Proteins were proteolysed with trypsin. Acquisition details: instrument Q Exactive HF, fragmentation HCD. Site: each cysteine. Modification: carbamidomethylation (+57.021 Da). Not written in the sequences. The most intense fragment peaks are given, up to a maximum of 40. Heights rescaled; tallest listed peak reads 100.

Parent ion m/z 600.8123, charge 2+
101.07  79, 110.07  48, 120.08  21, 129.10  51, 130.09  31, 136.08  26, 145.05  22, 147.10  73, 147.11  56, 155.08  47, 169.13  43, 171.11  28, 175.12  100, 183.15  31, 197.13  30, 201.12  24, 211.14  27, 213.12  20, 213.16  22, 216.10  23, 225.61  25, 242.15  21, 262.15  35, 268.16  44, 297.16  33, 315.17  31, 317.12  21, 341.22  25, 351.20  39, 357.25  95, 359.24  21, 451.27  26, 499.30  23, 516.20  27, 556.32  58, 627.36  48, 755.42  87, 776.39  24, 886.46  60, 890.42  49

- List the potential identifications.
  VSQMGAAGPVAGR, 0.99

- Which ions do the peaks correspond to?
  Q immonium	101.07
y1	175.12
PVA internal	268.16
b3-H2O	297.16
b3	315.17
y5	499.30
y6	556.32
y7	627.36
y9	755.42
y10	886.46

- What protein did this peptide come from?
  Uncharacterized protein (CHLRE_16g658725v5, A0A2K3CTD3), residues 198 to 210.

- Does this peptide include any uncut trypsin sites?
  None present.